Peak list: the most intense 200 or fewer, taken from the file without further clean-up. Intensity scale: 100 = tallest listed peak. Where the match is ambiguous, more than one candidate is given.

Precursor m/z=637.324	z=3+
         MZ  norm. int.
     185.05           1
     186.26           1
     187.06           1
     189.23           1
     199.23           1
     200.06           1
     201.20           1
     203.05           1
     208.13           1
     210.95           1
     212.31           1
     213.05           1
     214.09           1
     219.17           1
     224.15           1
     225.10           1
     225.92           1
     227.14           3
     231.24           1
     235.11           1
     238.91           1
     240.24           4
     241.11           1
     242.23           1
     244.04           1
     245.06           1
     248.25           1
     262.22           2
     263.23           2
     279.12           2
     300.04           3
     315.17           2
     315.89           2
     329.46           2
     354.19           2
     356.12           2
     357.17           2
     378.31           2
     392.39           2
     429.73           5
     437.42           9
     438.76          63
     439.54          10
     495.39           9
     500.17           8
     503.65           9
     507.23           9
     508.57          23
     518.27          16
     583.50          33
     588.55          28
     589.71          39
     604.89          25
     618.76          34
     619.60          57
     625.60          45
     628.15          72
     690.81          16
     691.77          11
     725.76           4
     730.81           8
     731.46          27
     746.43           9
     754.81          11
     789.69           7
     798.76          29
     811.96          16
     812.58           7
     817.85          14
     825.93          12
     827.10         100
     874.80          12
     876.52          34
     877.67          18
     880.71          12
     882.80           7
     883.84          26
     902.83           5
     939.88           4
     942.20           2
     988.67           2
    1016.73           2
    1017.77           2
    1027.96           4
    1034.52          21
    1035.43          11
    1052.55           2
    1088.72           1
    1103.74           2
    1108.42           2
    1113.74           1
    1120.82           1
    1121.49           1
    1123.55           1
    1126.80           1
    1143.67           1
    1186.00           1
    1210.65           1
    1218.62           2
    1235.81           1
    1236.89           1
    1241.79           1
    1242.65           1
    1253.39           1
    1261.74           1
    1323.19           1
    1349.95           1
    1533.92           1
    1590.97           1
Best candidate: GSLGSQGAK[Label:2H(4)]DEPEEELQK[Label:2H(4)] - 99%
Modified residues: a SILAC label on K9 and a SILAC label on K18
Chemical formula: C78H120[2H]8N22O33
Share of listed intensity explained: 49%
Bonds covered: 9 of 17
Protein's organism: Homo sapiens
Observed mass: 1908.950 Da
Order not shown by the fragments: G7-E11, P12-E15, L16-Q17
Peak labels: y(3) 392.39, y(7) 876.52, y(7)²⁺ 438.76, y(12)²⁺ 690.81, y(13)²⁺ 754.81, y(14)²⁺ 798.76, y(15)²⁺ 827.10, y(16)²⁺ 883.84, y(16)³⁺ 589.71, y(17)³⁺ 618.76, b(4) 315.17, b(11) 1034.52, b(17)²⁺ 880.71, y(2)-NH3 262.22, y(15)-H2O²⁺ 817.85, y(16)-H2O³⁺ 583.50, b(3)-H2O 240.24, y(13)³⁺ or y(8)²⁺ 503.65, y(16)-H2O²⁺ or y(16)-NH3²⁺ 874.80, y(7) 13C 877.67, b(11) 13C 1035.43

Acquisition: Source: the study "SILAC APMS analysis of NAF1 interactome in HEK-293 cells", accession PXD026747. The sample comes from Homo sapiens. Proteins were proteolysed with trypsin. Instrument: LTQ Orbitrap Elite. Expect fragment mass errors of up to 0.5 m/z.